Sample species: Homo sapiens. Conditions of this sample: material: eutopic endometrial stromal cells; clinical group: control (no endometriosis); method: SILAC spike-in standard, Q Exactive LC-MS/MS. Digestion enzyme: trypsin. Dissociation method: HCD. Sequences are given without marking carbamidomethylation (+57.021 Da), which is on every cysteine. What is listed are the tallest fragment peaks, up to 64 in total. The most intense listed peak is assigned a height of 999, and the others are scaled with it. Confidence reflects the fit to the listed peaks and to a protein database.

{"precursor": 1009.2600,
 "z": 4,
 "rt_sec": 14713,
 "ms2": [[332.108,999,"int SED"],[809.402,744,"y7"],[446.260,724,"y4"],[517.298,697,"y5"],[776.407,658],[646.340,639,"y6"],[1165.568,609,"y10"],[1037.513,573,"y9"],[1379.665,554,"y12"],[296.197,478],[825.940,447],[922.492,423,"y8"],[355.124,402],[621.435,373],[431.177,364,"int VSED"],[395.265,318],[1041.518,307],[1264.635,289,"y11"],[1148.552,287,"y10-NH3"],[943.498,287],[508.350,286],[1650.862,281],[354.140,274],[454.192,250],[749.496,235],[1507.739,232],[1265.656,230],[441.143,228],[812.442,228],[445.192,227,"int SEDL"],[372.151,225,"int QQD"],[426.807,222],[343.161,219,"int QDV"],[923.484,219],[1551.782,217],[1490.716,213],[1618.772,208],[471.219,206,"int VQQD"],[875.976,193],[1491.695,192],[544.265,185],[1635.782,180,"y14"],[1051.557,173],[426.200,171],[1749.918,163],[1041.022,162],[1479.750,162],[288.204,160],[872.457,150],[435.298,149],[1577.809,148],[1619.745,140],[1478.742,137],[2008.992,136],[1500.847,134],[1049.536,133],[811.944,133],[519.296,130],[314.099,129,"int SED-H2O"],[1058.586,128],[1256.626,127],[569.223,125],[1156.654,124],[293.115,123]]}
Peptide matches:
#1 [Acetyl]-M[Oxidation]LVVLLQGTREEDDVVSEDLVQQDVQDLYEAGELK (strong, 90%)
Mods: acetylation on the N-terminus and oxidation on M1; Theoretical neutral mass: 4032.9725 Da; Matched intensity: 44%; Precursor neutral mass: 4033.011 Da; Residues the ladder does not order: M1-V21, G32-K35